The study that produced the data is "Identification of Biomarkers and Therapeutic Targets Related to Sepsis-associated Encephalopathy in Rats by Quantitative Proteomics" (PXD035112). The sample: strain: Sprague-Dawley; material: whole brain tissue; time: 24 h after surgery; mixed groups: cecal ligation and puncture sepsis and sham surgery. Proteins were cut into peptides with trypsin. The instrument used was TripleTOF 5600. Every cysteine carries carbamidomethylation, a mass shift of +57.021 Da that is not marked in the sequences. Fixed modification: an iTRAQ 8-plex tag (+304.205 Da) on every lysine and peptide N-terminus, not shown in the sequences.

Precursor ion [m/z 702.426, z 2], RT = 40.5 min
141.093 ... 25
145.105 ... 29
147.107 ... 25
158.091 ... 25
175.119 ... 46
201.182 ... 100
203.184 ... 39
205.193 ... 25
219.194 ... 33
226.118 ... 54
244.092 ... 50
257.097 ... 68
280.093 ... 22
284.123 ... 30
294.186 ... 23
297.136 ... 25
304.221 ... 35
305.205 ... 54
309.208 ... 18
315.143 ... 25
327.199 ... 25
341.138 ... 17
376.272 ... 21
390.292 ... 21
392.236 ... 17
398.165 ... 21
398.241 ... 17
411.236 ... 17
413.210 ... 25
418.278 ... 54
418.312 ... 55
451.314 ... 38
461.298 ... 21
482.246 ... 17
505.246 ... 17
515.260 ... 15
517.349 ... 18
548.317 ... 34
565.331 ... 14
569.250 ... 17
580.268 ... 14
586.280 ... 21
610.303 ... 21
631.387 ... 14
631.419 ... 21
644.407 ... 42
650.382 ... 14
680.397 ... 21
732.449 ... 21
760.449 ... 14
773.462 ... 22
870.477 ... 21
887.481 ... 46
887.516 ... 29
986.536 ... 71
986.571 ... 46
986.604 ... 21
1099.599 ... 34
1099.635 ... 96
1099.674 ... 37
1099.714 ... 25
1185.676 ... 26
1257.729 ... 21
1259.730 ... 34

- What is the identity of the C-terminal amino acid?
  R, that is, arginine.

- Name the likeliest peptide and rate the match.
  LVNEATAIIR [almost certain]

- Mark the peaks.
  {"y1 +R": 175.119, "y6": 644.407, "y7 +E": 773.462, "y8 +N": 887.481, "y9 +V": 986.571, "b3 +LVN": 631.419, "b4 +E": 760.449, "y1-NH3": 158.091, "y8-NH3": 870.477, "b7-NH3": 986.536, "b8-NH3": 1099.635}

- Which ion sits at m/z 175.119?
  That's y1 at m/z 175.119, in other words the last residue (R), charge 1+.

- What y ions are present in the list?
  y1, y6, y7, y8 and y9.

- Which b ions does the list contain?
  b3 and b4.

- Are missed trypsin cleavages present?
  None present.